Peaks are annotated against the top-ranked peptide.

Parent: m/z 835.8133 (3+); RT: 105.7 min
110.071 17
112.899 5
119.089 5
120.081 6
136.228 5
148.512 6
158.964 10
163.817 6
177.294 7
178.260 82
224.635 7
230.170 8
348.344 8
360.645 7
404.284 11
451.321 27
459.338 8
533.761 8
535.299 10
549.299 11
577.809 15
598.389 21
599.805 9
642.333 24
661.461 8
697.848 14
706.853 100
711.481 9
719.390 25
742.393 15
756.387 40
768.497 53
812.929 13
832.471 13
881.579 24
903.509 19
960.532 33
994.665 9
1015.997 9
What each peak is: y1+ +K(+304.21) = 451.321, y2+ +F = 598.389, y4+ +GL = 768.497, y5+ +I = 881.579, y6+ +L = 994.665, b1+ +(+304.21)-V = 404.284, b4+ +EAD = 719.390, b5+ +L = 832.471, b6+ +A = 903.509, b7+ +G = 960.532, b8++ +H = 549.299, b9++ +G = 577.809, b10++ +Q(+0.98) = 642.333, b11++ +E = 706.853, b12++ +V = 756.387, b13++ +L = 812.929, b11-H2O++ = 697.848, Imm-H = 110.071, Imm-F = 120.081
Likeliest peptide: (+304.21)-VEADLAGHGQ(+0.98)EVLIGLFK(+304.21)
P(correct): 0.99
Modified residues: a TMTpro tag on the N-terminus, deamidation on Q10 and a TMTpro tag on K18; Calculated monoisotopic mass: 2504.4136 Da; Precursor mass error: +1.8 ppm; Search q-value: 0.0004; Protein match: Myoglobin (Mb, P04247); Residues: 18-35; Neutral mass: 2504.418 Da

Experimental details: The specimen is from Mus musculus. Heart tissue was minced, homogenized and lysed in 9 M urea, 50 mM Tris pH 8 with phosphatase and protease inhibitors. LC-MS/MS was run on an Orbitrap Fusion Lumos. The sample: material: heart. Digestion: trypsin. Data were collected with HCD fragmentation on Orbitrap Fusion Lumos.